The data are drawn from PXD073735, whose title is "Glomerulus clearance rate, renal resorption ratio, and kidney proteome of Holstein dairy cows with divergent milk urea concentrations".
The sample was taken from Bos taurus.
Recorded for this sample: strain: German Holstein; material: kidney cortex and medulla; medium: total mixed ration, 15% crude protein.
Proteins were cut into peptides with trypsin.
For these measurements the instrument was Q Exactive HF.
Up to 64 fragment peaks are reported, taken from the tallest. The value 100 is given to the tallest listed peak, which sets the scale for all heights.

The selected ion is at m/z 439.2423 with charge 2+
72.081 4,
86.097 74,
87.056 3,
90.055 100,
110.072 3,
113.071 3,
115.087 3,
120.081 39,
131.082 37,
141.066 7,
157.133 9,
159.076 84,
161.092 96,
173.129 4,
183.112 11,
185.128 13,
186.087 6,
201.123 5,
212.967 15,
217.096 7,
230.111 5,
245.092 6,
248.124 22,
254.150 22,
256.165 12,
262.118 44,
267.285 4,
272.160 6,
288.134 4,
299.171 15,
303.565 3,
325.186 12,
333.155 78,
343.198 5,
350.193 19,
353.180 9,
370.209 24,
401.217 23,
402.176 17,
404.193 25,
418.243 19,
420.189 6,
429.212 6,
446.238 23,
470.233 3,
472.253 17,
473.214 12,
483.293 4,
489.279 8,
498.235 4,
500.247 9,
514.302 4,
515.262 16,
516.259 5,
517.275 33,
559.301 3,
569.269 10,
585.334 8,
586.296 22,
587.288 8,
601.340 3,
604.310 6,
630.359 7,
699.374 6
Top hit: FNAIALSAA
Conf.: 99%
Chemical formula: C40H64N10O12
Error: -0.5 ppm
Matched intensity: 75%
Cleavages seen: 7 of 8
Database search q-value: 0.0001
Species: Bos taurus
Observed mass: 876.470 Da
Peak labels:
90.055 y1
161.092 y2
159.076 SA internal
333.155 b3
86.097 Imm-L/I
262.118 b2
120.081 Imm-F
131.082 SA-CO internal
517.275 b5
370.209 NAIA internal
446.238 b4
248.124 y3
254.150 ALS-H2O internal
418.243 a4
299.171 NAI internal
185.128 AI internal
256.165 AIA internal
183.112 LS-H2O internal
157.133 AI-CO internal
500.247 b5-NH3
489.279 a5
141.066 SA-H2O internal
630.359 b6
429.212 b4-NH3
272.160 ALS internal
186.087 NA internal
699.374 b7-H2O
245.092 b2-NH3
343.198 y4-H2O
201.123 LS internal
230.111 y3-H2O
173.129 LS-CO internal
87.056 Imm-N